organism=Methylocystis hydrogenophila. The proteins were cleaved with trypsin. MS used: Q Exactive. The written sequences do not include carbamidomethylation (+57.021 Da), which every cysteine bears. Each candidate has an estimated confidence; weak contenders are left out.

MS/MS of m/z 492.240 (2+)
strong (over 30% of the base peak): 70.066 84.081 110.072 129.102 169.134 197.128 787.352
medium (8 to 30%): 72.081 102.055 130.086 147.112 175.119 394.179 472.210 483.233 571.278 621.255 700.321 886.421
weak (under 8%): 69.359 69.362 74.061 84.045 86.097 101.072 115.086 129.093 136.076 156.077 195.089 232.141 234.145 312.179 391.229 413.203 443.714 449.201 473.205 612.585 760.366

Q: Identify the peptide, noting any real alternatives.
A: PVSEVCHR
Probability correct: 99%

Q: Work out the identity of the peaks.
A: 175.119 (y1); 312.179 (y2); 472.210 (y3); 571.278 (y4); 700.321 (y5); 787.352 (y6); 394.179 (y6^2+); 886.421 (y7); 443.714 (y7^2+); 197.128 (b2); 413.203 (b4); 169.134 (a2); 483.233 (precursor-H2O^2+); 70.066 (immonium P); 72.081 (immonium V); 84.045 (immonium E-H2O); 102.055 (immonium E); 110.072 (immonium H)

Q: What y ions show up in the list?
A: y1, y2, y3, y4, y5, y6 and y7.

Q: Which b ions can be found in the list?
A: b2 and b4.

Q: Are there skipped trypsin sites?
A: There are none.